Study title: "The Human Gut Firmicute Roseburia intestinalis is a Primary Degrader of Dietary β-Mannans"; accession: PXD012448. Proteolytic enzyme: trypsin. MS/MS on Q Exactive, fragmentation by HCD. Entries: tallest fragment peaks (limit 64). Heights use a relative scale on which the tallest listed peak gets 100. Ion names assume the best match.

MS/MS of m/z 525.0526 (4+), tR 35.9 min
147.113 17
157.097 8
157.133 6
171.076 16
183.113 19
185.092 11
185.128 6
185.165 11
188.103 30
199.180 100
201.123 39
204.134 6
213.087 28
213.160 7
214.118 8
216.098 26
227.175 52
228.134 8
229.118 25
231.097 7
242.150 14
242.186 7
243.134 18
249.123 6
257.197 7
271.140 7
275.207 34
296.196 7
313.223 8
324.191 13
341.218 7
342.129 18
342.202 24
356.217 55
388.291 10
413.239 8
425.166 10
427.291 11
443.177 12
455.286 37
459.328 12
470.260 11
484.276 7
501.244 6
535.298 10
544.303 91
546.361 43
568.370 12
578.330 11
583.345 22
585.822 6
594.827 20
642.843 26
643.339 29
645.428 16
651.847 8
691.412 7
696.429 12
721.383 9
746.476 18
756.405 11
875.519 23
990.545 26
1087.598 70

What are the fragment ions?
y1+	147.113
y2+	275.207
y3+	388.291
y4+	459.328
y5+	546.361
y6+	645.428
y7+	746.476
y8+	875.519
y9+	990.545
y10+	1087.598
y10++	544.303
y11++	594.827
y12++	651.847
b2+	227.175
b3+	356.217
b4+	455.286
b5+	568.370
b7+	696.429
y2-H2O+	257.197
y10-H2O++	535.298
y11-H2O++	585.822
y12-H2O++	642.843
y12-NH3++	643.339
y14-NH3++	721.383
y15-H2O++	756.405
a2+	199.180
a4+	427.291
int(GV)	157.097
int(IA-CO)	157.133
int(TV-H2O)	183.113
int(PD-CO)	185.092
int(IA)	185.128
int(VI-CO)	185.165
int(NT-CO)	188.103
int(TV)	201.123
int(PD)	213.087
int(VI)	213.160
int(VN)	214.118
int(NT)	216.098
int(AGV)	228.134
int(EV)	229.118
int(ET)	231.097
int(IAG)	242.150
int(IK)	242.186
int(IE)	243.134
int(GVN)	271.140
int(AIK)	313.223
int(IEV-H2O)	324.191
int(VIAG)	341.218
int(PDE)	342.129
int(IEV)	342.202
int(EVIA)	413.239
int(TPDE)	443.177

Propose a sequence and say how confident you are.
LIEVIAGVNTPDETVSAIKK
How sure: 99%